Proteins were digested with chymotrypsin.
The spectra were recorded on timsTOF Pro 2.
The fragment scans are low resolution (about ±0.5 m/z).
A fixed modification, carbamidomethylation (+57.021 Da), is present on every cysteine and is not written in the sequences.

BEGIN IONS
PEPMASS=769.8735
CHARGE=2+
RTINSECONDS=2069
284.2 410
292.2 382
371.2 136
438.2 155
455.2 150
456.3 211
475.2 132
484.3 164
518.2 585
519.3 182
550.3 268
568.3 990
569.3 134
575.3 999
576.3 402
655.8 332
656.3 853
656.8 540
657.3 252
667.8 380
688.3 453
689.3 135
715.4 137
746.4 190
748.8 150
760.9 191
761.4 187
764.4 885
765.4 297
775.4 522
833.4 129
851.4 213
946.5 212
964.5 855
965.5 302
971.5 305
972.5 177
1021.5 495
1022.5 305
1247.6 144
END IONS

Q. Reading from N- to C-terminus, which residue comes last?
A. Tryptophan [W].

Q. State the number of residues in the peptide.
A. Residue count: 14.

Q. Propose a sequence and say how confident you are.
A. HTESLPVSLGPESW
Match probability: 0.99
Other candidates: none

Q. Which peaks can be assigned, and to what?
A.
* 575.3 = y5
* 568.3 = b5
* 764.4 = b7
* 964.5 = b9
* 518.2 = y4
* 775.4 = y7
* 1021.5 = b10
* 688.3 = y6
* 576.3 = y5 13C
* 292.2 = y2
* 667.8 = b13^2
* 971.5 = y9
* 1022.5 = b10 13C
* 965.5 = b9 13C
* 765.4 = b7 13C
* 550.3 = b5-H2O
* 851.4 = b8
* 946.5 = b9-H2O
* 760.9 = p-H2O^2
* 746.4 = b7-H2O
* 519.3 = y4 13C
* 972.5 = y9 13C
* 438.2 = b4-NH3
* 455.2 = b4
* 1247.6 = b12
* 689.3 = y6 13C
* 569.3 = b5 13C
* 833.4 = b8-H2O

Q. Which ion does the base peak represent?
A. The ion observed at m/z 575.3 is y5. It represents the last 5 residues (GPESW), charge 1+.